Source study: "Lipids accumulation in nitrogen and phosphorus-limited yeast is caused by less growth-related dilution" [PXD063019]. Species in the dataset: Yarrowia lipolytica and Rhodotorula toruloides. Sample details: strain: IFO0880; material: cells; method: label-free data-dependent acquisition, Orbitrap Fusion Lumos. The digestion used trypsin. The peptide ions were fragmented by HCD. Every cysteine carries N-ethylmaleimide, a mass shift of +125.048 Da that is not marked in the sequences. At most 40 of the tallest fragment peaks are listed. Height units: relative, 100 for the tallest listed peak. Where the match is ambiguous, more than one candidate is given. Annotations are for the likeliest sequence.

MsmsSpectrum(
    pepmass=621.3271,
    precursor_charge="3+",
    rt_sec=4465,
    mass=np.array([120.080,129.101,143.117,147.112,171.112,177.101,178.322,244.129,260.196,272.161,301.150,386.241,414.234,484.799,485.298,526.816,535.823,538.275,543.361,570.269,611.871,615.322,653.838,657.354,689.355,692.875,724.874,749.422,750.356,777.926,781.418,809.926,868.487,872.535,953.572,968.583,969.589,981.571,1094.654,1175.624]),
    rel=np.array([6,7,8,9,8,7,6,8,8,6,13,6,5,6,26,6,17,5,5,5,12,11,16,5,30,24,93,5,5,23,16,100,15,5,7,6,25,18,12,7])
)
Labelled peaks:
147.112 → y1
538.275 → y4
750.356 → y6
1175.624 → y10
653.838 → y11++
689.355 → y12++
724.874 → y13++
781.418 → y14++
809.926 → y15++
244.129 → b3
301.150 → b4
414.234 → b5
129.101 → y1-H2O
657.354 → y12-CH4SO++
692.875 → y13-CH4SO++
749.422 → y14-CH4SO++
777.926 → y15-CH4SO++
386.241 → a5
615.322 → parent-H2O+++
143.117 → int. GI-CO
171.112 → int. GI
Suggested sequence: SGVGIAAMGVLRPDLMM[+15.9949]K
Match probability: 50%
Not ruled out: SGVGIAAMGVLRPDLM[+15.9949]MK [50%]
Precursor neutral mass: 1860.959 Da